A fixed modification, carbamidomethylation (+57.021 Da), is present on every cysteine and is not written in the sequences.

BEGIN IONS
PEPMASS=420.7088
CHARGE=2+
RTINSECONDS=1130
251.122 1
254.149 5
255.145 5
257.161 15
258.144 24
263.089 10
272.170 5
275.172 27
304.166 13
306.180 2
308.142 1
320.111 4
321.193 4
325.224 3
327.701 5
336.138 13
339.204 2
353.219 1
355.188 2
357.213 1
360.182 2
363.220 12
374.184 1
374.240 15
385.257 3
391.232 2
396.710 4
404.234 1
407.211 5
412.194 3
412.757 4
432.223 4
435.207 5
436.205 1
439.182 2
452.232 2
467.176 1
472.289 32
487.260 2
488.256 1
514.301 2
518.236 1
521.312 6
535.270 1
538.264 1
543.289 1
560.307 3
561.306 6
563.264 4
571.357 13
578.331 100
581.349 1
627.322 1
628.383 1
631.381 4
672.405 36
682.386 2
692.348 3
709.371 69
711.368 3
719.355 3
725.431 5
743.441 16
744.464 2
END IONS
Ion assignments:
mz,ion
257.16,y2-H2O
258.14,y2-NH3
263.09,b2
275.17,y2
304.17,int. GFV
320.11,b3
336.14,int. MGF
355.19,y6++
357.21,y3-NH3
374.24,y3
412.19,parent-NH3++
432.22,int. GFVQ
435.21,int. MGFV
439.18,a4
467.18,b4
521.31,y4
561.31,y5-NH3
578.33,y5
692.35,y6-NH3
709.37,y6
Likeliest peptide: MMGFVQK (very strong, 99%)
PTMs: none
Formula: C37H61N9O9S2
Monoisotopic mass: 839.4034 Da
Precursor mass error: -0.4 ppm
Measured neutral mass: 839.403 Da
Stretches of unproven order: Q6-K7

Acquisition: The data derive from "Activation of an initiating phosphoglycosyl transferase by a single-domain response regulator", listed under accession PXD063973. In terms of species, the sample is from Myxococcus xanthus DK 1622. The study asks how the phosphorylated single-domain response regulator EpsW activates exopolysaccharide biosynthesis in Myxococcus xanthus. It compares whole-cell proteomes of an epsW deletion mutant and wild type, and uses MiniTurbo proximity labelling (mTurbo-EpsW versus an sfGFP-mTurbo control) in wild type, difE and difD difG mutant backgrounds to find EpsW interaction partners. The proteins were cleaved with trypsin. Fragmentation: HCD; instrument: Orbitrap Exploris 480.